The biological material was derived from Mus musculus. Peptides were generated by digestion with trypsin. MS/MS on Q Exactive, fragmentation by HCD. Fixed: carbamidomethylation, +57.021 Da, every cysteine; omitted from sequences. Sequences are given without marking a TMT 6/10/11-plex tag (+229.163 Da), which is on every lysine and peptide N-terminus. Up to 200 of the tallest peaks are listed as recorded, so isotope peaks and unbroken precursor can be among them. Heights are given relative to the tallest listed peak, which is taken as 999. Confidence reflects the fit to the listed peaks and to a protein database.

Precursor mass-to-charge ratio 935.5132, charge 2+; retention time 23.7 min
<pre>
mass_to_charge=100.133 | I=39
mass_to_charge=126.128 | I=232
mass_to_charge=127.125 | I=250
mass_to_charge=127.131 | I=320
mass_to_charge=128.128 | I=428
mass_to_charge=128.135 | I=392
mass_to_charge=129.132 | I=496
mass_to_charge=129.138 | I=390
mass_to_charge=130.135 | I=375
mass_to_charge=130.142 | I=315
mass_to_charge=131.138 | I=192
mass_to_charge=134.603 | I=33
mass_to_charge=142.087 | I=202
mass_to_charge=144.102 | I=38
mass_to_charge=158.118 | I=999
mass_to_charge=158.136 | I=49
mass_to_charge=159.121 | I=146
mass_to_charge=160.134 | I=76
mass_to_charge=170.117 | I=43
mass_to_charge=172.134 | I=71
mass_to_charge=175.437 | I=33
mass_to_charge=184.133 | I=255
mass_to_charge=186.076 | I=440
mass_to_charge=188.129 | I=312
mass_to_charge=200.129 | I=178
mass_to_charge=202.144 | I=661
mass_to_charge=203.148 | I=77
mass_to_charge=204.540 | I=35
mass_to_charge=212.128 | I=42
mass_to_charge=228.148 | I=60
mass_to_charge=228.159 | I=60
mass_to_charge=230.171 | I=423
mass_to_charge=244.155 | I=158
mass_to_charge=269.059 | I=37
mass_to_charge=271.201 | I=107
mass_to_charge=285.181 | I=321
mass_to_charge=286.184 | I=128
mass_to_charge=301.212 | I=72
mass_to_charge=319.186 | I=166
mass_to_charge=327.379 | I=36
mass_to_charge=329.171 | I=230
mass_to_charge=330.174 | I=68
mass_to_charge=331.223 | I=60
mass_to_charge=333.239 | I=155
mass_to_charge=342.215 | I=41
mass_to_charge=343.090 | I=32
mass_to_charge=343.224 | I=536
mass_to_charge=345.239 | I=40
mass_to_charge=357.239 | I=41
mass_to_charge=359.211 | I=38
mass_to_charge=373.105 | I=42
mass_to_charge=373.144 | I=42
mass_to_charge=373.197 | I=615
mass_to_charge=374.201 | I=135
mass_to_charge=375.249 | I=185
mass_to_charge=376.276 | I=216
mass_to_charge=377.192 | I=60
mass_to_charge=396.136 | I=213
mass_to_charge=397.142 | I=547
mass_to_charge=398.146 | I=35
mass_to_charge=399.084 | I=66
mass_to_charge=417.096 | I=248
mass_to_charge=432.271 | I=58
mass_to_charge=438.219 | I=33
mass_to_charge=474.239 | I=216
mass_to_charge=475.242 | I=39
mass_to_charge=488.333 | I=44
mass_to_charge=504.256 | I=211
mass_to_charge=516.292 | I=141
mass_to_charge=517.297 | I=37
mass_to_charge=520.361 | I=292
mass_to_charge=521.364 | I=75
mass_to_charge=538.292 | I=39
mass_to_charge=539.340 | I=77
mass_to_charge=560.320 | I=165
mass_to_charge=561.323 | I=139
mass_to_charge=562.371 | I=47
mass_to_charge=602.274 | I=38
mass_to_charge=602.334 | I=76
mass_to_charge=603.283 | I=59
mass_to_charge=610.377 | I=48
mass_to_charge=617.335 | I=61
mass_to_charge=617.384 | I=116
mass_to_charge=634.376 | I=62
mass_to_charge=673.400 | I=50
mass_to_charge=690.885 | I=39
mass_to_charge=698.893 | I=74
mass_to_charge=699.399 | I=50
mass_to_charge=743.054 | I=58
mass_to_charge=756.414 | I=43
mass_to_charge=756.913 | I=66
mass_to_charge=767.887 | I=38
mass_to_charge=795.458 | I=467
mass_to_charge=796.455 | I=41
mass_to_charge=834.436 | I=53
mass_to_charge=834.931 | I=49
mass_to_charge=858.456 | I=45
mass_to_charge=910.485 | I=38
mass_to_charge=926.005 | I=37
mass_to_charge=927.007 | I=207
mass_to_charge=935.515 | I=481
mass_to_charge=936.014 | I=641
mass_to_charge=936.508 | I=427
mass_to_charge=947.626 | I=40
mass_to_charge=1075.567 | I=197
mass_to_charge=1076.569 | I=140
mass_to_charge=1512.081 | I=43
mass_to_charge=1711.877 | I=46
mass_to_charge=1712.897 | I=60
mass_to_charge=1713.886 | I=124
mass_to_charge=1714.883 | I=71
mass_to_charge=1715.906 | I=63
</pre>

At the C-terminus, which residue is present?
Lysine, symbol K.

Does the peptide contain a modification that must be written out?
None to report.

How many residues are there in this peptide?
10 residues.

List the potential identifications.
EDEKDGQAYK
Est. probability: 0.99
Other possibilities: nothing close

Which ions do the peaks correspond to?
prec(2+) iso1: 936.014
tag reporter: 129.132
prec(2+): 935.515
y5: 795.458
tag reporter: 128.128
prec(2+) iso2: 936.508
cleaved tag: 230.171
tag reporter: 128.135
tag reporter: 129.138
tag reporter: 130.135
tag reporter: 127.131
tag reporter: 130.142
tag reporter: 127.125
tag reporter: 126.128
y1: 376.276
b2: 474.239
prec-17(2+): 927.007
b5: 1075.567
tag reporter: 131.138
b5 iso1: 1076.569
y2: 539.340
y8(2+): 698.893
y9(2+) iso1: 756.913
y7(2+): 634.376
b3: 603.283
y8(2+) iso1: 699.399
y3: 610.377
y9(2+): 756.414
y5 iso1: 796.455
b2 iso1: 475.242
b5(2+): 538.292
y6: 910.485
b1: 359.211

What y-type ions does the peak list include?
y1, y2, y3, y5, y6, y7, y8 and y9.

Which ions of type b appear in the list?
b1, b2, b3 and b5.

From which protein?
Protein PALS2 (Pals2, Q9JLB0), residues 392 to 401.

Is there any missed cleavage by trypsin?
Yes; the enzyme missed 1, after K4.